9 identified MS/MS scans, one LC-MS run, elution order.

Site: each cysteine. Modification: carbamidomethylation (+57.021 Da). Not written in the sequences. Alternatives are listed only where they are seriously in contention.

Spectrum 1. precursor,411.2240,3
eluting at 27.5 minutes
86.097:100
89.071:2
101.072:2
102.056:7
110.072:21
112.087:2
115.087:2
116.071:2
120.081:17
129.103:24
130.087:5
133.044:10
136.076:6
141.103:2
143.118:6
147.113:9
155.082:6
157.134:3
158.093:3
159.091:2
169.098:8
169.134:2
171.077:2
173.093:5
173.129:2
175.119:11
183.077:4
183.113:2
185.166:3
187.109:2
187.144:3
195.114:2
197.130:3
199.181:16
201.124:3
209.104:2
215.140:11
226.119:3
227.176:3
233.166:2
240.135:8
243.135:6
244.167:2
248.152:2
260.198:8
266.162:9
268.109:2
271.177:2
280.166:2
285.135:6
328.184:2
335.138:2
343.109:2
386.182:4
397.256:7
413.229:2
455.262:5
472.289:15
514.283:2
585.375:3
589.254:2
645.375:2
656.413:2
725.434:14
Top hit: LLEACTFHKL
Chance of being right: 90%
Mods: only the fixed ones | Bonds covered: 4 of 9 | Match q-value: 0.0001 | Protein match: Transferrin-like domain-containing protein (Tf, H0UWJ0) | Organism: Cavia porcellus | Residues the ladder does not order: E3-C5, T6-F7, K9-L10
Labelled peaks:
  86.097 imm L/I
  102.056 imm E
  110.072 imm H
  120.081 imm F
  133.044 imm C(cam)
  199.181 a2+
  215.140 LE-CO internal
  227.176 b2+
  243.135 LE internal
  260.198 y2+
  266.162 HK internal
  285.135 FH internal
  386.182 TFH internal
  397.256 y3+
  413.229 FHK internal
  645.375 y5+

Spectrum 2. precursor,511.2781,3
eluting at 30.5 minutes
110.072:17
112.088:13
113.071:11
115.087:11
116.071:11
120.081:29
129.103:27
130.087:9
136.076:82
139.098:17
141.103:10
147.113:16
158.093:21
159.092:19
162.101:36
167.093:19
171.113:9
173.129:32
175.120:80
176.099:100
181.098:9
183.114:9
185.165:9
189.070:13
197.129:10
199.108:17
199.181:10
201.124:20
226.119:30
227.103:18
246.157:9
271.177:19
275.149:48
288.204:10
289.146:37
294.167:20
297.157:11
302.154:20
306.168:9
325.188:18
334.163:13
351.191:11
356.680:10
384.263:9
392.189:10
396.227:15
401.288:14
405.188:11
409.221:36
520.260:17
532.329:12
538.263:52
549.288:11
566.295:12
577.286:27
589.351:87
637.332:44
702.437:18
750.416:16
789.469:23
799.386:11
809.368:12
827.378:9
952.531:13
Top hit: APQVSTPTLVEYAR
Chance of being right: 99%
Mods: none | Bonds covered: 8 of 13 | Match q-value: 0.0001 | Protein match: Albumin (ALB, Q6WDN9) | Organism: Cavia porcellus | Residues the ladder does not order: A1-Q3, S5-T8
Labelled peaks:
  112.088 imm R-NH3
  136.076 imm Y
  141.103 a2+
  158.093 y1-NH3+
  175.120 y1+
  246.157 y2+
  297.157 b3+
  325.188 PQV internal
  396.227 b4+
  409.221 y3+
  538.263 y4+
  566.295 b6-H2O+
  637.332 y5+
  750.416 y6+

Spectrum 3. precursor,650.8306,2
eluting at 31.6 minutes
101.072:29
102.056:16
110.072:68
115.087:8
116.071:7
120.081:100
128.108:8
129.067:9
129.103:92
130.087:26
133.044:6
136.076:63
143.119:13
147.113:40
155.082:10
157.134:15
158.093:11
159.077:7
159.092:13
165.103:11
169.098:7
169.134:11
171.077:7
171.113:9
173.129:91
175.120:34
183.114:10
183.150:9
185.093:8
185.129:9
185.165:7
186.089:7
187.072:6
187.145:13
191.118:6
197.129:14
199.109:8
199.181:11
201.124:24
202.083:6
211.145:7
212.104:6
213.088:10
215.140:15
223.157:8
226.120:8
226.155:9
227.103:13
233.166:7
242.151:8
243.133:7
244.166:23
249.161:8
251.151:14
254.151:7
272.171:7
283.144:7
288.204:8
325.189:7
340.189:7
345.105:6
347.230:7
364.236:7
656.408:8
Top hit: TVNDDVFYSLK
Chance of being right: 90%
Mods: none | Bonds covered: 3 of 10 | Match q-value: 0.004 | Protein match: Kininogen 1 (KNG1, H0VM59) | Organism: Cavia porcellus | Residues the ladder does not order: T1-V2, N3-Y8, S9-L10
Labelled peaks:
  120.081 imm F
  129.103 y1-H2O+
  130.087 y1-NH3+
  136.076 imm Y
  147.113 y1+
  173.129 a2+
  183.114 b2-H2O+
  201.124 b2+
  345.105 NDD internal
  347.230 y3+

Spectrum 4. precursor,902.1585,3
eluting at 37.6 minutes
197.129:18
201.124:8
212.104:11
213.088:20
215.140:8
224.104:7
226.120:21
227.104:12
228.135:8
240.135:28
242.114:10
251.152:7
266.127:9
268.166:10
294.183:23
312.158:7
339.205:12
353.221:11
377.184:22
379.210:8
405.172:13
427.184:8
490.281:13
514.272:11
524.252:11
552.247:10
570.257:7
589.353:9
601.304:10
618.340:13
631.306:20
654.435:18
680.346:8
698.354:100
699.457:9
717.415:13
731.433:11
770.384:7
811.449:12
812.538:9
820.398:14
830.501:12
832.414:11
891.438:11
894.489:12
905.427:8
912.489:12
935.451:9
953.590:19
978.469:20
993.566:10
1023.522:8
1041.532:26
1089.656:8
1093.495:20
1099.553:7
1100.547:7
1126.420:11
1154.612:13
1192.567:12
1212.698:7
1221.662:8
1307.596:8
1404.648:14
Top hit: VPAALHQLYLDSNKIETIPSGYFK
Chance of being right: 99%
Mods: none | Bonds covered: 16 of 23 | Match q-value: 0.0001 | Protein match: Proline and arginine rich end leucine rich repeat protein (PRELP, A0A286XFW4) | Organism: Cavia porcellus | Residues the ladder does not order: V1-P2, L5-H6, L10-D11, S12-K14, G21-Y22, F23-K24
Labelled peaks:
  197.129 b2+
  224.104 PSG-H2O internal
  240.135 PAA internal
  242.114 PSG internal
  268.166 b3+
  294.183 y2+
  339.205 b4+
  353.221 PAAL internal
  379.210 LHQ internal
  490.281 PAALH internal
  514.272 y4+
  552.247 PSGYF internal
  589.353 b6+
  601.304 y5+
  618.340 PAALHQ internal
  680.346 y6-H2O+
  698.354 y6+
  717.415 b7+
  811.449 y7+
  830.501 b8+
  894.489 y8-H2O+
  912.489 y8+
  993.566 b9+
  1023.522 y9-H2O+
  1041.532 y9+
  1154.612 y10+
  1221.662 b11+
Likely co-fragmented peptide: YSFPDVDSASGEAFGPR (2+, m/z 901.41): y8+ 820.398, y9+ 891.438, y10+ 978.469, y11+ 1093.495, y12+ 1192.567, y13+ 1307.596, y14+ 1404.648

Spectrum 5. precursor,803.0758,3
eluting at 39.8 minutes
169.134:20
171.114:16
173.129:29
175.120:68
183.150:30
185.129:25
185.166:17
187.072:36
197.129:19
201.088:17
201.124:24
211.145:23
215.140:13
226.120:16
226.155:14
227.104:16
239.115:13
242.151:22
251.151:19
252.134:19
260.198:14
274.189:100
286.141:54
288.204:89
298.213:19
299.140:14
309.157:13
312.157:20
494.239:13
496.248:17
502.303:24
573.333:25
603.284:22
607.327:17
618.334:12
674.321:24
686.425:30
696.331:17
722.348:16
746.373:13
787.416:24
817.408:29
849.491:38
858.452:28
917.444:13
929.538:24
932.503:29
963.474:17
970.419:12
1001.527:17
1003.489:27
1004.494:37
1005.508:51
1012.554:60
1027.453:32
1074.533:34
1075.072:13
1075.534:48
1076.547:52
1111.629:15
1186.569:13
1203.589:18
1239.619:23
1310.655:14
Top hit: VADAHLDTM[Oxidation]GPATVYYLALDVR
Chance of being right: 99%
Mods: oxidation on M9 | Bonds covered: 15 of 21 | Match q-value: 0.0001 | Protein match: Histidine-rich glycoprotein (HRG, H0W2U2) | Organism: Cavia porcellus | Residues the ladder does not order: V1-A2, A4-H5, T8-M9, P11-T13, L19-D20
Labelled peaks:
  171.114 b2+
  175.120 y1+
  226.120 GPA internal
  274.189 y2+
  286.141 b3+
  298.213 LAL internal
  494.239 b5+
  502.303 y4+
  573.333 y5+
  607.327 b6+
  686.425 y6+
  722.348 b7+
  746.373 y20+++
  849.491 y7+
  970.419 b9+
  1012.554 y8+
  1027.453 b10+
  1111.629 y9+

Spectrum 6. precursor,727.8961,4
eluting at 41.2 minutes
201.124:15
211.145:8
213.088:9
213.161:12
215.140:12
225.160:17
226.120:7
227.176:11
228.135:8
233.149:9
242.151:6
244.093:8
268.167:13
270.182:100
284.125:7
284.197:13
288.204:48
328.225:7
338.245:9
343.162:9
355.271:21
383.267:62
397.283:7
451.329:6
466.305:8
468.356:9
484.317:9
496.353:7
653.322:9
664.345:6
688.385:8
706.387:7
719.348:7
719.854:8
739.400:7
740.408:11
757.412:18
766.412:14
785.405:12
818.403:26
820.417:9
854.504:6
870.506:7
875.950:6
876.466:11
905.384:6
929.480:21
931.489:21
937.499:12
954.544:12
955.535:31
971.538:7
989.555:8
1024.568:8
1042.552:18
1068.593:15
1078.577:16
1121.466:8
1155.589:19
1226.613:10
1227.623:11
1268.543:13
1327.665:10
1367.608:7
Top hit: LGKEETVLATVQALQTASHLSQEADLR
Chance of being right: 90%
Mods: none | Bonds covered: 9 of 26 | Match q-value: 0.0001 | Protein match: Dolichyl-diphosphooligosaccharide--protein glycosyltransferase subunit 2 (RPN2, A0A286XDW8) | Organism: Cavia porcellus | Residues the ladder does not order: L1-V7, A9-Q12, A13-Q15, S18-H19, S21-D25, L26-R27
Labelled peaks:
  284.197 VLA internal
  288.204 y2+
  664.345 y12++
  719.854 y13-NH3++
  739.400 b7-H2O+
  757.412 b7+
  818.403 y7+
  820.417 y15++
  870.506 b8+
  875.950 y16-NH3++
  931.489 y8+
  1024.568 b10-H2O+
  1155.589 y10+
  1226.613 y11+
  1227.623 y11+ isotope
  1327.665 y12+

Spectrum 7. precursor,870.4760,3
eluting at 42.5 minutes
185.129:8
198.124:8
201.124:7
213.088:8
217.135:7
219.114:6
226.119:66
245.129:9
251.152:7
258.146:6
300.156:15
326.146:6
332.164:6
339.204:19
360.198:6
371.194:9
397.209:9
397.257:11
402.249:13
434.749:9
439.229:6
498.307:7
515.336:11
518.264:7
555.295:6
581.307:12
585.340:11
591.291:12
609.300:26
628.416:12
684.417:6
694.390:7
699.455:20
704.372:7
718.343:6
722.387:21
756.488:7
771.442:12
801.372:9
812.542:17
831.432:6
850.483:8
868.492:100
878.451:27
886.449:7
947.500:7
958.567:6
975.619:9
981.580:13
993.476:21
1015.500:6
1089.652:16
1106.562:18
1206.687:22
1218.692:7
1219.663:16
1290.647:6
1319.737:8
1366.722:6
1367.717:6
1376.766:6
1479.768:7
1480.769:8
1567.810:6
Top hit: IGFGPTPFSLSEGLPQIPSVSTHIK
Chance of being right: 90%
Mods: none | Bonds covered: 9 of 24 | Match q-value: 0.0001 | Protein match: IF rod domain-containing protein (Nefh, H0W8Q3) | Organism: Cavia porcellus | Residues the ladder does not order: I1-G13, P15-Q16, H23-K25
Labelled peaks:
  326.146 STH internal
  332.164 PFS internal
  339.204 LPQ internal
  397.209 EGLP internal
  397.257 y3+
  434.749 y8++
  498.307 y4+
  555.295 b6-H2O+
  585.340 y5+
  609.300 PSVSTH internal
  684.417 y6+
  771.442 y7+
  850.483 y8-H2O+
  868.492 y8+
  886.449 b9-H2O+
  981.580 y9+
  1206.687 y11+
  1290.647 b13+
Likely co-fragmented peptide: ADIAFLIDGSFNIGQR (2+, m/z 868.96): b3+ 300.156, b4+ 371.194, b5+ 518.264, y8+ 878.451, y9+ 993.476, y10+ 1106.562, y12+ 1366.722

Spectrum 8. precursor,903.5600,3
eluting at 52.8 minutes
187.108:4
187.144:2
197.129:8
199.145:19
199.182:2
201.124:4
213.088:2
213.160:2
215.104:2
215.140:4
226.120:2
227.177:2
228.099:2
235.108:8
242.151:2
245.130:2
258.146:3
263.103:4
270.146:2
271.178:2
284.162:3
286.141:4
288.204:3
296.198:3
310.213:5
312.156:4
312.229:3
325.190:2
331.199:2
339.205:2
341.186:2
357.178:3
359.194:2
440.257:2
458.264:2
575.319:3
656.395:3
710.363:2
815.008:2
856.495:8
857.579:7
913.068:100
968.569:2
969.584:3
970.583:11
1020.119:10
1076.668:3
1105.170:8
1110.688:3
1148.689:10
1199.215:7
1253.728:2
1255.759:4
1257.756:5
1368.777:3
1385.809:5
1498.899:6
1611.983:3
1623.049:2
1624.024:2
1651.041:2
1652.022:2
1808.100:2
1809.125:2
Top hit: VVLTSGLVDPVILQFNRPFVLIIR
Chance of being right: 90%
Mods: none | Bonds covered: 10 of 23 | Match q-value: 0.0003 | Protein match: Serpin family A member 3 (SERPINA3, H0WD53) | Organism: Cavia porcellus | Residues the ladder does not order: P10-V11, I12-I22, I23-R24
Labelled peaks:
  187.108 VD-CO internal
  187.144 LT-CO internal
  197.129 PV internal
  199.145 b2+
  199.182 IL-CO internal
  213.088 DP internal
  213.160 VL internal
  215.104 VD internal
  215.140 LT internal
  227.177 IL internal
  242.151 LQ internal
  245.130 PF internal
  258.146 SGL internal
  271.178 y2-NH3+
  288.204 y2+
  310.213 PVI internal
  312.156 VDP internal
  312.229 b3+
  359.194 LTSG internal
  815.008 y13++
  913.068 y15++
  970.583 y16++
  1020.119 y17++
  1076.668 y18++
  1105.170 y19++
  1110.688 y9-NH3+
  1148.689 y20++
  1199.215 y21++
  1255.759 y22++
  1257.756 y10-NH3+
  1385.809 y11-NH3+
  1498.899 y12-NH3+
  1611.983 y13-NH3+
  1808.100 y15-NH3+

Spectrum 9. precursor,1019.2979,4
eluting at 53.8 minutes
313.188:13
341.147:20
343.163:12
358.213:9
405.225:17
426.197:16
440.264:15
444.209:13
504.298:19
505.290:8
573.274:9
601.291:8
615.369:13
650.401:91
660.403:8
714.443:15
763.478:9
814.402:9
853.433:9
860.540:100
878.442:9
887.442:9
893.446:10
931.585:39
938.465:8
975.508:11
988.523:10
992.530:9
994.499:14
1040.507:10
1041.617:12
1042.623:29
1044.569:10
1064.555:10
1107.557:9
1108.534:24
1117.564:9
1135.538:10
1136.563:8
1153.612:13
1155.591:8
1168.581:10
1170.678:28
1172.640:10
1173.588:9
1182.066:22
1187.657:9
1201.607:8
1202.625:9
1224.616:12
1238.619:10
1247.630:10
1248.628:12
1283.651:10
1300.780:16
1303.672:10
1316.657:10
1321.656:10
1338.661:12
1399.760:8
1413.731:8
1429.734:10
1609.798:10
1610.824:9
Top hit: DLNTFSATDLKDLSSHQVNEFLAQVLQQAPLPLGHVK
Chance of being right: 90%
Mods: none | Bonds covered: 10 of 36 | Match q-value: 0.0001 | Protein match: Leukotriene A(4) hydrolase (LTA4H, H0VMU9) | Organism: Cavia porcellus | Residues the ladder does not order: D1-N3, F5-E20, A23-V25, L26-Q28, P30-L31, P32-L33, G34-K37
Labelled peaks:
  313.188 LAQ internal
  343.163 b3+
  405.225 PLGH internal
  426.197 b4-H2O+
  440.264 y4+
  444.209 b4+
  504.298 PLGHV internal
  573.274 b5-H2O+
  615.369 PLPLGH internal
  650.401 y6+
  860.540 y8+
  931.585 y9+
  1108.534 b20++
  1170.678 y11-NH3+
  1182.066 b21++
  1238.619 b22++
  1300.780 y12+

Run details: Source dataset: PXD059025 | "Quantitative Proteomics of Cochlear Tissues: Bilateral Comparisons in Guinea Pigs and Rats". The study covers Rattus norvegicus and Cavia porcellus. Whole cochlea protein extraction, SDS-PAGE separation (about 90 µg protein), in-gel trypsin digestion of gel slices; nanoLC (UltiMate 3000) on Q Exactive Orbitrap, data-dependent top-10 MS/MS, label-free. The sample: run type: fraction series; material: cochlea (whole tissue); health: healthy; extract: SDS-PAGE in-gel trypsin digest; fraction: gel slice 4. The proteins underwent trypsin digestion. Fragmentation: HCD; instrument: Q Exactive.